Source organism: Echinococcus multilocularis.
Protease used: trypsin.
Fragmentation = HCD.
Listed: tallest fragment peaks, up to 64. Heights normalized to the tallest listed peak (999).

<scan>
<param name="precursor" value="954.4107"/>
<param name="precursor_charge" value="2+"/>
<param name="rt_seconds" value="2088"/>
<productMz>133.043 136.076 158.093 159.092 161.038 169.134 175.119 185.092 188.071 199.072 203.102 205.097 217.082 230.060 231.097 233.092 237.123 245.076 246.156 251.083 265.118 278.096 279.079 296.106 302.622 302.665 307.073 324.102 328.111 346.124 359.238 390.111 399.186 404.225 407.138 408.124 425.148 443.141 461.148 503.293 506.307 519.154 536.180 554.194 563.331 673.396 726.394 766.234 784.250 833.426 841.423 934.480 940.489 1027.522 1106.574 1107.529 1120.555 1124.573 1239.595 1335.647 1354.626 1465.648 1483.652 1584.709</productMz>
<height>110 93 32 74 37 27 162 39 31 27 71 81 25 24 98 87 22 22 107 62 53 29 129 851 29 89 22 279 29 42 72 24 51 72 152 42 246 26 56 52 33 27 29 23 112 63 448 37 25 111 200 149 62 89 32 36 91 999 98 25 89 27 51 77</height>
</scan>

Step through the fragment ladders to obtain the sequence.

Neutral precursor mass: 1906.807 Da, from m/z 954.4107 at charge 2+.

y series (read from the C-terminus; start 19.018, water plus a proton):
y1 175.119: +156.101 = R
y2 246.156: +71.037 = A
y3 359.238: +113.082 = L/I
y4 506.307: +147.069 = F
y5 563.331: +57.024 = G
y6 726.394: +163.063 = Y
y7 841.423: +115.029 = D
y8 940.489: +99.066 = V
y9 1027.522: +87.033 = S
y10 1124.573: +97.051 = P
y11 1239.595: +115.022 = D
y12 1354.626: +115.031 = D
y14 1584.709: +230.083 = a gap (could be E + T, in either order)
Intact peptide (MH+) less the final y ion: 323.11 = a gap (could be C(+57.02) + Y, in either order)

From a start of one proton (1.007), the b ions read from the N-terminal end:
b2 324.102: +323.095 = a gap (could be C(+57.02) + Y, in either order)
b3 425.148: +101.046 = T
b4 554.194: +129.046 = E
b6 784.250: +230.056 = perhaps D + D

Combined: [323.095 Da]TEDDPSVDYGFLAR. These steps give only the mass of each gap. I and L are not distinguished.

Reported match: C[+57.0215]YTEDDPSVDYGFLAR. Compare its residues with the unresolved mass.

323.095 Da is C[+57.0215]Y, whose residues add up to 323.094.
The peptide's calculated mass is 1906.804 Da.

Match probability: 0.99
Assigned peaks: 133.043 a1, 136.076 imm. Y, 158.093 y1-17, 175.119 y1, 185.092 int(PS), 203.102 int(TE-28), 205.097 int(GF), 217.082 int(ED-28), 231.097 int(TE), 237.123 int(YT-28), 245.076 int(ED), 246.156 y2, 265.118 int(YT), 296.106 a2, 324.102 b2, 346.124 int(TED), 359.238 y3, 399.186 int(DPSV), 407.138 b3-18, 425.148 b3, 461.148 int(TEDD), 506.307 y4, 536.180 b4-18, 554.194 b4, 563.331 y5, 726.394 y6, 766.234 b6-18, 784.250 b6, 841.423 y7, 940.489 y8, 1027.522 y9, 1106.574 y10-18, 1124.573 y10, 1239.595 y11, 1354.626 y12, 1465.648 y13-18, 1584.709 y14